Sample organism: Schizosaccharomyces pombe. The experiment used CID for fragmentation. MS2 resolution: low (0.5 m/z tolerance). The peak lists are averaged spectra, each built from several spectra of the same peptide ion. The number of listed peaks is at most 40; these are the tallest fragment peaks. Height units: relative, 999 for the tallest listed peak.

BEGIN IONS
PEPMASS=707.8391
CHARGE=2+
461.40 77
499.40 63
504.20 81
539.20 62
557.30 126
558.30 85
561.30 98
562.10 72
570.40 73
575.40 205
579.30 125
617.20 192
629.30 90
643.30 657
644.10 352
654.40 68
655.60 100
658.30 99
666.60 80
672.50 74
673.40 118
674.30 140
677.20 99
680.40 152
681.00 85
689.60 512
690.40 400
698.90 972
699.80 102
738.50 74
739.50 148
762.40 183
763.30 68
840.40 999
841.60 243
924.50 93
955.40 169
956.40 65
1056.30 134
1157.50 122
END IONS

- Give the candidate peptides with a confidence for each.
  WATTDPNPASQAR (secure, 99%)

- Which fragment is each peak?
  461.40 y4, 629.30 y6, 840.40 y8, 955.40 y9, 1157.50 y11, 579.30 y11++, 570.40 y11-H2O++, 557.30 b5-H2O, 654.40 b6-H2O, 698.90 prec-H2O++, 841.60 y8 isotope, 956.40 y9 isotope

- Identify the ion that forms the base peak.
  The annotation at m/z 840.40 is y8, which stands for the last 8 residues (PNPASQAR), charge 1+.

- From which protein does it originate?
  Pre-mRNA-splicing factor cwf2 (cwf2, P87126), residues 245 to 257.